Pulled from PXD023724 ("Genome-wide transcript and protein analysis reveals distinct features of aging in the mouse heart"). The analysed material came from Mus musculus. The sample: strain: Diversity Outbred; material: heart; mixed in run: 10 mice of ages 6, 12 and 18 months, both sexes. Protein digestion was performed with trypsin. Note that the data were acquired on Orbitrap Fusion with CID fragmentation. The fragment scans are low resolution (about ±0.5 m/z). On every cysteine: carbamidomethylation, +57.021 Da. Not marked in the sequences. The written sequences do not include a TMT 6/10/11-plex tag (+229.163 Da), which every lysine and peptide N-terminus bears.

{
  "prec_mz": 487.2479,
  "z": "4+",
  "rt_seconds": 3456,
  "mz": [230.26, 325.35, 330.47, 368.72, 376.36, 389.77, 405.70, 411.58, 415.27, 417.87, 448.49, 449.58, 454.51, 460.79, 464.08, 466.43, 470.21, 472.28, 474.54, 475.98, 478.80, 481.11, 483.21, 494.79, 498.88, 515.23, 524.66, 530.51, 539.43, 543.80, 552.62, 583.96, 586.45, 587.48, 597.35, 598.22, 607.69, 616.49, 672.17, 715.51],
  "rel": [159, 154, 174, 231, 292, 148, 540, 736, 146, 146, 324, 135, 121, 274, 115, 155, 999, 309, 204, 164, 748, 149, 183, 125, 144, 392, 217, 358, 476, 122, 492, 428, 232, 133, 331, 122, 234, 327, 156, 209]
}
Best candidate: NAGNEQDLGIQYK with a calcium ion in place of two protons (+37.947 Da); the site is not settled
Match confidence: strong
From protein: Catenin alpha-1 (Ctnna1, P26231); Taxon: Mus musculus; Neutral mass: 1944.962 Da
Peak assignments: y(1) 376.36, y(2) 539.43, y(6)(2+) 475.98, y(7)(2+) 552.62, y(8)(2+) 616.49, b(2) 415.27, b(3) 472.28, b(4) 586.45, b(5) 715.51, b(7)(2+) 498.88, b(9)(2+) 583.96